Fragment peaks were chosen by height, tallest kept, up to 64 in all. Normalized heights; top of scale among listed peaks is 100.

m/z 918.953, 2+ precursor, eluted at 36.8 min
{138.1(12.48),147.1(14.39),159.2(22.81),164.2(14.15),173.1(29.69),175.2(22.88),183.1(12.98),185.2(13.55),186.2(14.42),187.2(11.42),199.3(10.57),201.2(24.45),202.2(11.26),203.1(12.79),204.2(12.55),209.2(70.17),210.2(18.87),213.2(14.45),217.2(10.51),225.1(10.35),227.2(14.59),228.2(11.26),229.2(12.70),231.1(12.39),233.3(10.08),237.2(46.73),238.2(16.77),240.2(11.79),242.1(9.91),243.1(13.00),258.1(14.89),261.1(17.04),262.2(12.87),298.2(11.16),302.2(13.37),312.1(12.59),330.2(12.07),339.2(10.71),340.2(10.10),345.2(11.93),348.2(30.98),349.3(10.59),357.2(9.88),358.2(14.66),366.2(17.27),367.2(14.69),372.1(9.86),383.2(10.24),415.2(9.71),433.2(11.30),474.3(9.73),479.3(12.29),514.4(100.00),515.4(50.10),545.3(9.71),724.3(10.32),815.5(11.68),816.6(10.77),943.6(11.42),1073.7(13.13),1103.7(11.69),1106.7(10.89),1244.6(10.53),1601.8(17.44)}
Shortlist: {"HVEIDEIADSVDPIER": "90%"}
Modifications: none | Molecular formula: C78H125N21O30 | Matched intensity: 29% | Bonds covered: 6 of 15 | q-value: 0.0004 | Taxon: Apis mellifera | Neutral mass: 1835.891 Da
Peak annotations: y1 175.2, a2 209.2, b2 237.2, b3-18 348.2, b3 366.2, b4 479.3, y4 514.4, y7 815.5

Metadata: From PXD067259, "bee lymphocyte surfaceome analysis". Origin (species): Apis mellifera. The sample: material: hemocytes; extract: cell-surface tryptic shaving peptides. Protease: trypsin. Which instrument and fragmentation? Orbitrap Exploris 240 and HCD. Fragment masses are of low resolution, good to about 0.5 m/z.